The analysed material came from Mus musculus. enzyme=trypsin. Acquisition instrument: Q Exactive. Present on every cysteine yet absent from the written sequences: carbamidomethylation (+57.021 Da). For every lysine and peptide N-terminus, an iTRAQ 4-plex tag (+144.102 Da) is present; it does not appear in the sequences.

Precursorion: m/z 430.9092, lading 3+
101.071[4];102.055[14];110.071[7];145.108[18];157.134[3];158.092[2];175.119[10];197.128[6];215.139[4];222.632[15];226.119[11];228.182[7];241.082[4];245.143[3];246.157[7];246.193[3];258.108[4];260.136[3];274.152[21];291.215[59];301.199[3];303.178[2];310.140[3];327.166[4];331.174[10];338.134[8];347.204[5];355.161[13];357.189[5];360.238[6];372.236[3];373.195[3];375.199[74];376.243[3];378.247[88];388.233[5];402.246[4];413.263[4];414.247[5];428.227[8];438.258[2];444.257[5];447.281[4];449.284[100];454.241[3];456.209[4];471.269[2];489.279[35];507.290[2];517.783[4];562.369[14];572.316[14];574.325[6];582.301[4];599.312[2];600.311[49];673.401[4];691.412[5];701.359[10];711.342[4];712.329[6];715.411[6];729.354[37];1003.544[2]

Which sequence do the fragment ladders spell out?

The neutral mass calculated from the precursor m/z 430.9092 and charge 3+ is 1289.706 Da.

y ions read from the C-terminal end; the starting point is water plus a proton (19.018):
y1 291.215: +272.197 = K(+144.10)
y2 378.247: +87.032 = S
y3 449.284: +71.037 = A
y4 562.369: +113.085 = L/I
y5 691.412: +129.043 = E
Step from the last y ion to MH+: 599.30 = a gap of unknown composition

The b series is read from the N-terminus and starts from a proton (1.007):
b1 274.152: +273.145 = E with the terminal +144.10
b2 375.199: +101.047 = T
b4 600.311: +225.112 = perhaps P + Q (order unknown)
b5 729.354: +129.043 = E

Reading, N- to C-terminus: ET<225.112>ELASK (unresolved stretches are given as masses). Any L could be I.

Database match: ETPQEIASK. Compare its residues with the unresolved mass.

225.112: PQ, 225.111 by calculation
Its calculated mass is 1289.707 Da, and the precursor gives 1289.706.

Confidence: secure
Identified fragments: 101.071 is Imm-Q, 102.055 is Imm-E, 145.108 is tag ion, 226.119 is int. PQ, 246.157 is a1, 258.108 is int. QE, 274.152 is b1, 291.215 is y1, 327.166 is int. TPQ, 347.204 is a2, 355.161 is int. PQE, 357.189 is b2-H2O, 360.238 is y2-H2O, 375.199 is b2, 378.247 is y2, 444.257 is a3, 449.284 is y3, 454.241 is b3-H2O, 456.209 is int. TPQE, 562.369 is y4, 572.316 is a4, 582.301 is b4-H2O, 600.311 is b4, 673.401 is y5-H2O, 691.412 is y5, 701.359 is a5, 711.342 is b5-H2O, 712.329 is b5-NH3, 729.354 is b5